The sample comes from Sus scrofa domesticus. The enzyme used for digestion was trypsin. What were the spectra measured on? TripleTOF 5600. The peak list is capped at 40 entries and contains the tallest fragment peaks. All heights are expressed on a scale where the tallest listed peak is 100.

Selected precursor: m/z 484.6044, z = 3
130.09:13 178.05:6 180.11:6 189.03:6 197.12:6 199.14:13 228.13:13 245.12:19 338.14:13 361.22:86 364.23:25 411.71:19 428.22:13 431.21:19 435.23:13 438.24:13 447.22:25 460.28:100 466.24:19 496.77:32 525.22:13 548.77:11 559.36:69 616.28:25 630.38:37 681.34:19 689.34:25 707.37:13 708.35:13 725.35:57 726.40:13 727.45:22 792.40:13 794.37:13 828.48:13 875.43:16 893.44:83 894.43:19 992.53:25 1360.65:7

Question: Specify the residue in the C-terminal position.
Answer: Arginine, R.

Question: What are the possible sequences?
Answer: VQTHASTPAVVVSR
Match confidence: 0.99

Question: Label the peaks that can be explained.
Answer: 228.13: b2 | 245.12: y2-NH3 | 361.22: y3 | 364.23: y7++ | 411.71: b8++ | 438.24: a4 | 447.22: b9++ | 460.28: y4 | 466.24: b4 | 496.77: b10++ | 559.36: y5 | 630.38: y6 | 725.35: b7 | 726.40: prec++ | 727.45: y7 | 875.43: b9-H2O | 893.44: b9 | 992.53: b10

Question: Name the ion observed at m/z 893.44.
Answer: The peak at m/z 893.44 comes from b9, that is, the first 9 residues (VQTHASTPA), charge 1+.